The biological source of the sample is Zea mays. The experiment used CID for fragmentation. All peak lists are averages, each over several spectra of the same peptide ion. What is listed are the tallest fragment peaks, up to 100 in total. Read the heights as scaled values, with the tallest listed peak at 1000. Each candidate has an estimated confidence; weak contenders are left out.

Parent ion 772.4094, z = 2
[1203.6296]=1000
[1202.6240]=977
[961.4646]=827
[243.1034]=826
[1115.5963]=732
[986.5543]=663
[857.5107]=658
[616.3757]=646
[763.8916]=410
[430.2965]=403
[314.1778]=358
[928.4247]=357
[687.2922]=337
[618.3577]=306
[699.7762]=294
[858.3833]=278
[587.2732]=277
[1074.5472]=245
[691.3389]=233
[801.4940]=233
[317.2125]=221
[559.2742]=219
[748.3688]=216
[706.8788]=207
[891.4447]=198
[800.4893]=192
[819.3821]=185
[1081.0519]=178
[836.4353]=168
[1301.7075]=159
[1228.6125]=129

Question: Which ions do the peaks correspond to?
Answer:
243.10,b3
317.21,y3
430.30,y4
616.38,y5
687.29,b7
706.88,y13-NH3++
763.89,p-NH3++
800.49,y7
857.51,y8
928.42,b10
986.55,y9
1115.60,y10
1202.62,y11
1203.63,y11 M+1
1301.71,y12

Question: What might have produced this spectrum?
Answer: GGQVSEEGLAWLLGK
Reliability: 0.99
Close rivals: none

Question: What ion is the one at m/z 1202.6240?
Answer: m/z 1202.6240, ion y11, the last 11 residues (SEEGLAWLLGK), charge 1+.

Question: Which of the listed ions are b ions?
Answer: b3, b7 and b10.

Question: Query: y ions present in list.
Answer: y3, y4, y5, y7, y8, y9, y10, y11 and y12.